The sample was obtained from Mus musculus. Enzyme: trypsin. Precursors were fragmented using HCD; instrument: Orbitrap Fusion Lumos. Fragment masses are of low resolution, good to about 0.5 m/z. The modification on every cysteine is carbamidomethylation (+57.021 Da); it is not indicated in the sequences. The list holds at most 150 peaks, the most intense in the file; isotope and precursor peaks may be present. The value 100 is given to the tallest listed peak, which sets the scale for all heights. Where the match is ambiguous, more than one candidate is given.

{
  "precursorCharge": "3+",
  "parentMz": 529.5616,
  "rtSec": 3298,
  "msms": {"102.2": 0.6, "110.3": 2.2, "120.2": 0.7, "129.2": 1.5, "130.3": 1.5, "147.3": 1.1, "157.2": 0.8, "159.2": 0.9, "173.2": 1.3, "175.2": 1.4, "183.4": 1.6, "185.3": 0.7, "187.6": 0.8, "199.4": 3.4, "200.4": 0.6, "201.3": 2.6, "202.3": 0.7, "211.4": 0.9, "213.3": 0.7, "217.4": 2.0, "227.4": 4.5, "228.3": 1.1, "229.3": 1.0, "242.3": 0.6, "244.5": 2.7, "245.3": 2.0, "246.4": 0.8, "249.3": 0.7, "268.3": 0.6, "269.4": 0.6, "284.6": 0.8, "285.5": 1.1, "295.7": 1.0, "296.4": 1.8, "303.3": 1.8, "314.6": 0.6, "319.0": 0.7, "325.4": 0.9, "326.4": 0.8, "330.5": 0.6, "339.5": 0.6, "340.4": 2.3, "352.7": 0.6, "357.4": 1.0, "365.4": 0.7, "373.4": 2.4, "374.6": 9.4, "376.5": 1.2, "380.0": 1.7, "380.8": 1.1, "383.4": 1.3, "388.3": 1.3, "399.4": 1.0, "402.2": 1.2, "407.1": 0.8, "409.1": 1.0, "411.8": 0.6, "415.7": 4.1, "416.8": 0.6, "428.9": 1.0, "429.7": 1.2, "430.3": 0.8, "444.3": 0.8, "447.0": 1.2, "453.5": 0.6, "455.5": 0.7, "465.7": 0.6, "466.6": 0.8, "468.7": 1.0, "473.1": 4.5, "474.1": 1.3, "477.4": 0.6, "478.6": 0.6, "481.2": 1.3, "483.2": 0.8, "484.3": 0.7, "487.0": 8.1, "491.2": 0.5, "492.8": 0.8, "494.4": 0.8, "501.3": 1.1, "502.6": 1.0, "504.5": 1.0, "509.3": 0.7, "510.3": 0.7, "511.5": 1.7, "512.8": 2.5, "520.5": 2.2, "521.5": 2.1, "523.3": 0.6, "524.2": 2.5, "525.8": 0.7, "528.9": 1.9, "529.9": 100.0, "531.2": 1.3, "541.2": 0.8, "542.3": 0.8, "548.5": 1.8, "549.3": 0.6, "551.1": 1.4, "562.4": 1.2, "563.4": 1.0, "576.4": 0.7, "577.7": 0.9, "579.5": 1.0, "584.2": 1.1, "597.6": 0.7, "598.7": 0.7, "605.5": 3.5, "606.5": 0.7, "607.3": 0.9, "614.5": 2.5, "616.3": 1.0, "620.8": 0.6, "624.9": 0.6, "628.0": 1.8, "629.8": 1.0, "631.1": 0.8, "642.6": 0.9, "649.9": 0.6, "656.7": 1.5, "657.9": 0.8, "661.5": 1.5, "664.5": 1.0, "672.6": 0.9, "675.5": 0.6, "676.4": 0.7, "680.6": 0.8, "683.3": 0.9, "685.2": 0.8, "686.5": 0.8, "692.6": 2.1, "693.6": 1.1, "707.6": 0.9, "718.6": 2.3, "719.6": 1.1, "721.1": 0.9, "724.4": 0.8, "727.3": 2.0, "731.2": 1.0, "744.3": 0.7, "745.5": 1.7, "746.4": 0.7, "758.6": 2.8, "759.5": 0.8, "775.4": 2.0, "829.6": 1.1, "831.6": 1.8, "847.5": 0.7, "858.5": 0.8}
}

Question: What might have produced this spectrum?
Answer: DEMHDVEDELAQR
P(correct): 0.99
Competing matches: none

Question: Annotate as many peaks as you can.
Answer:
374.6: y3
727.3: b6
303.3: y2
175.2: y1
428.9: b7^2
616.3: y5
607.3: b10^2